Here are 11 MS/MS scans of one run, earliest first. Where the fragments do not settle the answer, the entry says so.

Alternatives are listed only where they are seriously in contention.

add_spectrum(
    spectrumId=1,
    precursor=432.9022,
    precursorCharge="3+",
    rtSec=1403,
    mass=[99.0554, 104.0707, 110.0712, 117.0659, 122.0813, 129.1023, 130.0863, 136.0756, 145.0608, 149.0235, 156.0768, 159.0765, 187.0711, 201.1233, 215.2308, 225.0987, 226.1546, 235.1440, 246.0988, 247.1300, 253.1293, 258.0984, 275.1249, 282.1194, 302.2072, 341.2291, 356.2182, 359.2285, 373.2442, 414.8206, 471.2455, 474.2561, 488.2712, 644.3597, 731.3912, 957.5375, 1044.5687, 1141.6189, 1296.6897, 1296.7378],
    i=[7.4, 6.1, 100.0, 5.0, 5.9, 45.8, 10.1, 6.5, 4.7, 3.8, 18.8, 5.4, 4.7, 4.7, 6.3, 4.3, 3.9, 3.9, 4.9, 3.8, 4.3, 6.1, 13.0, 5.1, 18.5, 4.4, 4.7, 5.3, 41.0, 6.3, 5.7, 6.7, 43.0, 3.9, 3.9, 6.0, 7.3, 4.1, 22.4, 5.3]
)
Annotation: 156.0768 y1+ +H, 253.1293 y2+ +P, 341.2291 b3+ +RAI, 957.5375 b8+, 1044.5687 b9+ +S, 1141.6189 b10+ +P, 1296.6897 precursor+, 110.0712 immonium H
Call: RAIPPERHSPH, probability 0.90
Backbone bonds with an ion: 4 of 10
Protein match: Nuclear receptor corepressor 2 (NCOR2, Q9Y618)
Location: 1333-1343
Species: Homo sapiens
Order not shown by the fragments: R1-I3, P4-H8

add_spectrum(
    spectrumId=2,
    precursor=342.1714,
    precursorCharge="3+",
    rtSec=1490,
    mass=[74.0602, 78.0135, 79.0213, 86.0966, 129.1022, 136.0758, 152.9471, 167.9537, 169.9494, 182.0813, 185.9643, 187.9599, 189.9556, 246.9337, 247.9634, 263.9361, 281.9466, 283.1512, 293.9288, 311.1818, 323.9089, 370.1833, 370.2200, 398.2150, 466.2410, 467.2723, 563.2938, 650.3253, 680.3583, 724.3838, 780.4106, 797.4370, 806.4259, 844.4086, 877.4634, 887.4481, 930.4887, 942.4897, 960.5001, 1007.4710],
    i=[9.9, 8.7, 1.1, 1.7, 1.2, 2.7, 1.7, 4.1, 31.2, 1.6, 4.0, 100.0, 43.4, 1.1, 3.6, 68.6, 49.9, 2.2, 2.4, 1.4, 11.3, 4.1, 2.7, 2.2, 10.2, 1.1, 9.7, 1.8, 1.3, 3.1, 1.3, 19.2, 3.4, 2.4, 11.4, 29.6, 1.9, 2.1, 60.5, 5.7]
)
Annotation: 182.0813 y1+ +Y, 466.2410 y4+ +GRA, 563.2938 y5+ +P, 650.3253 y6+ +S, 806.4259 y7+ +R, 877.4634 y8+ +A, 311.1818 b3-CH4SO+, 398.2150 b4-CH4SO+, 136.0758 immonium Y
Call: M(ox)ARSPGRAY, probability 0.90
Backbone bonds with an ion: 6 of 8
Protein match: Desmoglein-2 (DSG2, Q14126)
Location: 1-9
Species: Homo sapiens
Order not shown by the fragments: G6-A8

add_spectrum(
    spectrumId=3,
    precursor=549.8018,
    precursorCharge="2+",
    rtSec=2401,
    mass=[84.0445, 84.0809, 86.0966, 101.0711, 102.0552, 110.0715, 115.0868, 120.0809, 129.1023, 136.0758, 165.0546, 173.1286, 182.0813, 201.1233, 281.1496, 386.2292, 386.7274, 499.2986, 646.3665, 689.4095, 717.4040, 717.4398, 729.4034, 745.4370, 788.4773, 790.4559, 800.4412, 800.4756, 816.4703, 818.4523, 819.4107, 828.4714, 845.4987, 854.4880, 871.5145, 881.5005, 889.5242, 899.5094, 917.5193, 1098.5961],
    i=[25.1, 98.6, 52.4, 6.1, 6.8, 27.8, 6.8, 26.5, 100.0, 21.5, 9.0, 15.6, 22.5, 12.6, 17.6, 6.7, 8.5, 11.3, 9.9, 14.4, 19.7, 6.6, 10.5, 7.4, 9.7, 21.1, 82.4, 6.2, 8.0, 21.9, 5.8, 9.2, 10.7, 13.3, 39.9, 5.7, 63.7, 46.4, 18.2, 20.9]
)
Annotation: 182.0813 y1+ +Y, 281.1496 y2+ +V, 499.2986 b4+, 646.3665 b5+ +F, 717.4040 b6+ +A, 818.4523 b7+ +T, 917.5193 b8+ +V, 800.4412 b7-H2O+, 899.5094 b8-H2O+, 689.4095 a6+, 790.4559 a7+, 889.5242 a8+, 1098.5961 precursor+, 84.0809 immonium K-NH3, 120.0809 immonium F, 136.0758 immonium Y
Call: RVKDFATVY, probability 0.99
Backbone bonds with an ion: 5 of 8
Protein match: Apolipoprotein A-I (APOA1, P15497)
Location: 33-41
Species: Bos taurus
Order not shown by the fragments: R1-D4

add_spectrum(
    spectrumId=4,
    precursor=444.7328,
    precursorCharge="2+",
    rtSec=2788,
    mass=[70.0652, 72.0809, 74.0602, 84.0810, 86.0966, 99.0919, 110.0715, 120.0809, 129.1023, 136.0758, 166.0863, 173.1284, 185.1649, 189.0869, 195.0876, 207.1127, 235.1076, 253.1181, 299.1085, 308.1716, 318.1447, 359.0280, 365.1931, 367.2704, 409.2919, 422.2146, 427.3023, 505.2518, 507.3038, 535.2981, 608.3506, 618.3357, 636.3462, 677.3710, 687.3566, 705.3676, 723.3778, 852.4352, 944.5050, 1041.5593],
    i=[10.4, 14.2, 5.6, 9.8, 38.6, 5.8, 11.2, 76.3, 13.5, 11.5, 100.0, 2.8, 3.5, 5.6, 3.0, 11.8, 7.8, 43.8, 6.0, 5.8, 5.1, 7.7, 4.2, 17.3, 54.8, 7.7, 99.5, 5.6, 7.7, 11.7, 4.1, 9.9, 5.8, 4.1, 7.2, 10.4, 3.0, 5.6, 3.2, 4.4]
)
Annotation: 166.0863 y1+ +F, 253.1181 y2+ +S, 308.1716 b3+ +LGH, 365.1931 b4+ +G, 422.2146 b5+ +G, 535.2981 b6+ +L, 636.3462 b7+ +T, 723.3778 b8+ +S, 235.1076 y2-H2O+, 618.3357 b7-H2O+, 705.3676 b8-H2O+, 507.3038 a6+, 608.3506 a7+, 189.0869 int(TS), 195.0876 int(GH), 74.0602 immonium T, 86.0966 immonium L/I, 110.0715 immonium H, 120.0809 immonium F
Call: LGHGGLTSF, probability 0.99
Backbone bonds with an ion: 6 of 8
Protein match: DnaJ homolog subfamily B member 6 (DNAJB6, O75190)
Location: 167-175
Species: Homo sapiens
Order not shown by the fragments: L1-H3

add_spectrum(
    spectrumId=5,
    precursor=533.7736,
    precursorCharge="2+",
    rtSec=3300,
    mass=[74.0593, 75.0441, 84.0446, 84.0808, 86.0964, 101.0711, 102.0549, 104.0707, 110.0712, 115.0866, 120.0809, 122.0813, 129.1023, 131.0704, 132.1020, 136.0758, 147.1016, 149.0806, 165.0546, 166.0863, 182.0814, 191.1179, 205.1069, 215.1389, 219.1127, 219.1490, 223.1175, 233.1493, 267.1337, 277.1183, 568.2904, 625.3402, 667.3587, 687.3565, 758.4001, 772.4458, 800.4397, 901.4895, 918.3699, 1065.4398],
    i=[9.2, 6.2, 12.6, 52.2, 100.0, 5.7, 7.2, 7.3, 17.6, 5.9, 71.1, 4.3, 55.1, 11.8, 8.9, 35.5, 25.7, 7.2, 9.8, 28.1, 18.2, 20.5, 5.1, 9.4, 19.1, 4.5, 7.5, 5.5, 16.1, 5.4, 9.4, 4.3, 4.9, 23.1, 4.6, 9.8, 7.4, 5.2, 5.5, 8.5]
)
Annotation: 182.0814 y1+ +Y, 219.1127 b2+ +FA, 191.1179 a2+, 86.0964 immonium L/I, 110.0712 immonium H, 120.0809 immonium F, 136.0758 immonium Y
Call: FAVAM(ox)HLVY, probability 0.90
Backbone bonds with an ion: 2 of 8
Protein match: Epidermal growth factor receptor substrate 15-like 1 (EPS15L1, Q9UBC2)
Location: 184-192
Species: Homo sapiens
Order not shown by the fragments: F1-A2, V3-V8

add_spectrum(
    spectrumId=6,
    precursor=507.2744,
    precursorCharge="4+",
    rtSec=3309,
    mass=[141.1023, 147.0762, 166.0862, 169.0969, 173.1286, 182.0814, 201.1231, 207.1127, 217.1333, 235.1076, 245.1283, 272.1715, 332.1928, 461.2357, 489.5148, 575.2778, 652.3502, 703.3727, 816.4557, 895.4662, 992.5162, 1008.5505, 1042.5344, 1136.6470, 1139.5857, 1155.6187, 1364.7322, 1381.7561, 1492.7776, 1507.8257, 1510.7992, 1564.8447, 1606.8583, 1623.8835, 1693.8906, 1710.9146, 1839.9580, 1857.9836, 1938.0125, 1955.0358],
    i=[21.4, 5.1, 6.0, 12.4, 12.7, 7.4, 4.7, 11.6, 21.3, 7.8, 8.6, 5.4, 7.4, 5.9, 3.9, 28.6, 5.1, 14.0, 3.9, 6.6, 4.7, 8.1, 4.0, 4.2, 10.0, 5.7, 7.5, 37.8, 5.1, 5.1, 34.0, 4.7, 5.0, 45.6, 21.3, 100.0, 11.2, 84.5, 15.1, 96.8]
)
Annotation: 147.0762 y1+ +Q, 332.1928 y3+ +KG, 461.2357 y4+ +E, 575.2778 y5+ +N, 703.3727 y6+ +K, 816.4557 y7+ +L, 1381.7561 y11+, 1510.7992 y12+ +E, 1623.8835 y13+ +L, 1710.9146 y14+ +S, 1857.9836 y15+ +F, 1955.0358 y16+ +P, 652.3502 y16+++, 489.5148 y16++++, 169.0969 b2+ +AP, 1364.7322 y11-NH3+, 1492.7776 y12-H2O+, 1606.8583 y13-NH3+, 1693.8906 y14-NH3+, 1839.9580 y15-H2O+, 1938.0125 y16-NH3+, 141.1023 a2+, 173.1286 int(SL-CO), 201.1231 int(SL), 207.1127 int(FS-CO), 217.1333 int(PF-CO), 235.1076 int(FS), 245.1283 int(PF)
Call: APFSLEYRVFLKNEKGQ, probability 0.99
Backbone bonds with an ion: 12 of 16
Protein match: Inorganic pyrophosphatase (PPA1, Q15181)
Location: 11-27
Species: Homo sapiens
Order not shown by the fragments: Y7-F10, K15-G16

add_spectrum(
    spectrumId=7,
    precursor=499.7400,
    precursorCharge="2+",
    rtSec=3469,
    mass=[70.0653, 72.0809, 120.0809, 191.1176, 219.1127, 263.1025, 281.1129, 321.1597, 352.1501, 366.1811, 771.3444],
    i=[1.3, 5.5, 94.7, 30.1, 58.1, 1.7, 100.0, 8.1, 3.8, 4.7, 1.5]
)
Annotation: 771.3444 y6+, 72.0809 immonium V, 120.0809 immonium F
Call: GAVGFFTHY, probability 0.60

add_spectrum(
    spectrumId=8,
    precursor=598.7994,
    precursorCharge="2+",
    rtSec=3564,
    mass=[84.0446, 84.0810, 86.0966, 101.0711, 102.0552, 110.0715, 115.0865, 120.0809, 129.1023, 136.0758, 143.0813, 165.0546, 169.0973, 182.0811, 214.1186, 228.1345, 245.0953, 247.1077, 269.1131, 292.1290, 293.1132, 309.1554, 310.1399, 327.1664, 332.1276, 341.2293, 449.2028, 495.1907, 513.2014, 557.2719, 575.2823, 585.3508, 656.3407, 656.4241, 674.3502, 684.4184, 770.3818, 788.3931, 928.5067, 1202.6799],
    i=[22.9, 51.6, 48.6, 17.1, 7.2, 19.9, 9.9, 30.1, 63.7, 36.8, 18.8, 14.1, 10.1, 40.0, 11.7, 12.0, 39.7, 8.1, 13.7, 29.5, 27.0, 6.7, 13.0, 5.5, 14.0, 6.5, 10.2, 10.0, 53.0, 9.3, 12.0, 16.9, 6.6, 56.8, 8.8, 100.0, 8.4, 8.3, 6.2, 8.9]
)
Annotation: 182.0811 y1+ +Y, 310.1399 y2+ +Q, 143.0813 b2+ +AA, 214.1186 b3+ +A, 788.3931 b9+, 292.1290 y2-H2O+, 293.1132 y2-NH3+, 770.3818 b9-H2O+, 115.0865 a2+, 327.1664 int(PAGT), 575.2823 int(PAGTTF), 84.0446 immonium Q-NH3, 101.0711 immonium Q, 120.0809 immonium F, 136.0758 immonium Y
Call: AAAPAGTTFVQY, probability 0.90
Backbone bonds with an ion: 5 of 11
Protein match: RNA-binding protein 38 (RBM38, Q9H0Z9)
Location: 217-228
Species: Homo sapiens
Order not shown by the fragments: P4-F9
Probably co-isolated: RALPFVPM(ox)SY (2+), giving 269.1131 y2+, 341.2293 b3+, 513.2014 y4+, 585.3508 b5+, 684.4184 b6+, 928.5067 b8+

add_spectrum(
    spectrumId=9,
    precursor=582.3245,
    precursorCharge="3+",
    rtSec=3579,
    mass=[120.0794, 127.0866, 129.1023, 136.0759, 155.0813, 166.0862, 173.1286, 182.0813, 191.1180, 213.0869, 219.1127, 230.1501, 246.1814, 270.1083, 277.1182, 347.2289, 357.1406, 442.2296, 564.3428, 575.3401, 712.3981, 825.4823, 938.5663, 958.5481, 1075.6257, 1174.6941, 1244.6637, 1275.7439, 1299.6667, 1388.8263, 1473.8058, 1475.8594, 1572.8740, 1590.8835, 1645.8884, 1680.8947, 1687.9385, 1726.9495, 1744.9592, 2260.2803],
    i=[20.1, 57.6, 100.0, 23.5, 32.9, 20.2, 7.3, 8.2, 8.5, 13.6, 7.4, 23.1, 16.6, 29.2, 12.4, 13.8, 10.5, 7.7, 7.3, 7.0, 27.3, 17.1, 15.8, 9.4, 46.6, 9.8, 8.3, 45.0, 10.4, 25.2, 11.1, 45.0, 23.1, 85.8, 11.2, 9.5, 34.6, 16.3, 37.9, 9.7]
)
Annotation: 246.1814 y2+ +KV, 347.2289 y3+ +T, 575.3401 y5+ +EV, 712.3981 y6+ +H, 825.4823 y7+ +I, 938.5663 y8+ +L, 1075.6257 y9+ +H, 1174.6941 y10+ +V, 1275.7439 y11+ +T, 1388.8263 y12+ +L, 1475.8594 y13+ +S, 1590.8835 y14+ +D, 1687.9385 y15+ +P, 155.0813 b2+ +GP, 270.1083 b3+ +D, 357.1406 b4+ +S, 1299.6667 b12+, 1572.8740 y14-H2O+, 127.0866 a2+, 1744.9592 precursor+, 213.0869 int(PD), 230.1501 int(TK)
Call: GPDSLTVHLIHEVTKV, probability 0.99
Backbone bonds with an ion: 14 of 15
Protein match: Neutral alpha-glucosidase AB (GANAB, Q14697)
Location: 70-85
Species: Homo sapiens
Order not shown by the fragments: K15-V16

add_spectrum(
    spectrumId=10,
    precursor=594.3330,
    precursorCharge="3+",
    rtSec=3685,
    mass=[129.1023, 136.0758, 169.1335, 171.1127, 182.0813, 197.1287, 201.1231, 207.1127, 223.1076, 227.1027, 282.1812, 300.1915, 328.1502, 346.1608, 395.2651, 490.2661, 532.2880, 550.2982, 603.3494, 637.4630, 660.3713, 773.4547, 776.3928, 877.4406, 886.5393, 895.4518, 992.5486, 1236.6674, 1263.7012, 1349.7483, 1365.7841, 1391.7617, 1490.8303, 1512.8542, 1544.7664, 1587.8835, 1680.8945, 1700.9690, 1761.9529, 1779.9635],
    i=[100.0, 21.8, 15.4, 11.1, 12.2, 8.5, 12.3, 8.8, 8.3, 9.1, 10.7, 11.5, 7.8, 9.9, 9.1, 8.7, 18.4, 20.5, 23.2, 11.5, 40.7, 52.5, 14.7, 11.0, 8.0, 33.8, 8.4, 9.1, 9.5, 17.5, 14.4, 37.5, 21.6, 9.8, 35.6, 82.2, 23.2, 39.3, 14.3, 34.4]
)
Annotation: 346.1608 y3+ +PET, 895.4518 y8+, 171.1127 b2+ +AV, 660.3713 b6+, 773.4547 b7+ +I, 886.5393 b8+ +I, 328.1502 y3-H2O+, 877.4406 y8-H2O+, 1349.7483 y12-H2O+, 282.1812 b3-NH3+, 490.2661 int(VKDF), 550.2982 int(PLHTT)
Call: AVKDFVIIPLHTTPET, probability 0.90
Backbone bonds with an ion: 5 of 15
Protein match: Deoxyribonuclease gamma (DNASE1L3, Q13609)
Location: 145-160
Species: Homo sapiens
Order not shown by the fragments: A1-V2, K3-V6, P9-T13, P14-T16

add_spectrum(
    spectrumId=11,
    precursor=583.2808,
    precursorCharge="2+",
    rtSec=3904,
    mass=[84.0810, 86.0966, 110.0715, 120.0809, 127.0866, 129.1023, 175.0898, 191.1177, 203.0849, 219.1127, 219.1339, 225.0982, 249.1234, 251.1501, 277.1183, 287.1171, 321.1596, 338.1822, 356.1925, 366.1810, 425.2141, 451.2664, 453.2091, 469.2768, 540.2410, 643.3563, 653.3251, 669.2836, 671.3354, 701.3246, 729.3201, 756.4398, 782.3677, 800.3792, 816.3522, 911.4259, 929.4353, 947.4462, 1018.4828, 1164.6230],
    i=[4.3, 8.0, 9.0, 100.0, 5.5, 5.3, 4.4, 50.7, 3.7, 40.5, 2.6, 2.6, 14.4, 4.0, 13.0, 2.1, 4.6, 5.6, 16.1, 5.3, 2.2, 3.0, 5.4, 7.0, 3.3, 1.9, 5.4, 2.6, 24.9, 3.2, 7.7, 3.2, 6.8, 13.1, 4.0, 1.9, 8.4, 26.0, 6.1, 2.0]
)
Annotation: 219.1339 y2+ +SL, 356.1925 y3+ +H, 469.2768 y4+ +L, 671.3354 y6+ +SD, 800.3792 y7+ +E, 947.4462 y8+ +F, 1018.4828 y9+ +A, 219.1127 b2+ +FA, 366.1810 b3+ +F, 451.2664 y4-H2O+, 653.3251 y6-H2O+, 782.3677 y7-H2O+, 929.4353 y8-H2O+, 191.1177 a2+, 338.1822 a3+, 225.0982 int(HS), 249.1234 int(FE-CO), 251.1501 int(LH), 277.1183 int(FE), 453.2091 int(SDLH), 86.0966 immonium L/I, 110.0715 immonium H, 120.0809 immonium F
Call: FAFESDLHSL, probability 0.99
Backbone bonds with an ion: 7 of 9
Protein match: Cell division cycle protein 20 homolog (CDC20, Q12834)
Location: 4-13
Species: Homo sapiens
Order not shown by the fragments: S5-D6, S9-L10

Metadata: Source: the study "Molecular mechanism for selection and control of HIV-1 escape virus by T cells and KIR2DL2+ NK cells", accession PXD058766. The study's record names Homo sapiens and Human immunodeficiency virus 1. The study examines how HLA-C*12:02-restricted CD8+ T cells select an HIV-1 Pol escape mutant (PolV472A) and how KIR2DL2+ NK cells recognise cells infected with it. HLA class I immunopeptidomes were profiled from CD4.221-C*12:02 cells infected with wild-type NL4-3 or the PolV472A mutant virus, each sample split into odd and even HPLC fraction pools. Sample conditions: strain: CD4.221-C*12:02; material: B lymphoblastoid cells; treatment: HIV-1 NL4-3 PolV472A infection; genotype: virus Pol V472A mutant; time: 3 days post infection; extract: HLA class I peptides (W6/32 immunoprecipitation); fraction: even fraction pool. No protease was added before measurement. The experiment used Q Exactive HF as its mass spectrometer.